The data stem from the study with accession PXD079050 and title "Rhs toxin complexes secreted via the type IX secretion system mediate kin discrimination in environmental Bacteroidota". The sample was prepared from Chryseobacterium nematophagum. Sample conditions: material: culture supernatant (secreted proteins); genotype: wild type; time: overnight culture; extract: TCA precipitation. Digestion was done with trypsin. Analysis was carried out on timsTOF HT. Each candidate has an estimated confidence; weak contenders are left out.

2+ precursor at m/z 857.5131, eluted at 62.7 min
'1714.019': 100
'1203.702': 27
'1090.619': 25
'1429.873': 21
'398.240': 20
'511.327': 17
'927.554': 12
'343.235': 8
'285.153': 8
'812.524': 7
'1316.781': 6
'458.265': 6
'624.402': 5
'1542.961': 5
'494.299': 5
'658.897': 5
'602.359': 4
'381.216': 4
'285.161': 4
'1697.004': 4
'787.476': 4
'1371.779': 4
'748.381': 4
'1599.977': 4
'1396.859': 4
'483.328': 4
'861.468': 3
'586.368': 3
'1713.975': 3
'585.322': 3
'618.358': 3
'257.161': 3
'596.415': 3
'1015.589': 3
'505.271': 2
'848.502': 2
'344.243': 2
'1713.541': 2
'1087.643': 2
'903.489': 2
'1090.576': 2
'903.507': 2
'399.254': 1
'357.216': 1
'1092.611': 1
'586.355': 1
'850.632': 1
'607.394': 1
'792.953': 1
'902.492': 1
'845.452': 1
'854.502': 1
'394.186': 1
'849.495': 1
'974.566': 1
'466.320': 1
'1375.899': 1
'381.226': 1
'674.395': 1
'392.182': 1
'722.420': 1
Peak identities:
y3+: 343.235
y4+: 458.265
y5+: 586.355
y7+: 812.524
y8+: 927.554
y9+: 1090.619
y10+: 1203.702
y10++: 602.359
y11+: 1316.781
y11++: 658.897
y12+: 1429.873
y13+: 1542.961
y14+: 1599.977
b3+: 285.153
b4+: 398.240
b5+: 511.327
b6+: 624.402
b7+: 787.476
b8+: 902.492
b9+: 1015.589
b12+: 1371.779
b4-NH3+: 381.216
b5-NH3+: 494.299
a3+: 257.161
a5+: 483.328
a6+: 596.415
precursor-H2O++: 848.502
precursor+: 1714.019
int(IKD): 357.216
int(IYD): 392.182
Putative peptide: NGLLIIYDLIKDPVK 0.99
Modified residues: none
Chemical formula: C81H136N18O22
Precursor error: +2.3 ppm
Matched intensity: 84%
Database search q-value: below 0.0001
Order not shown by the fragments: P13-K15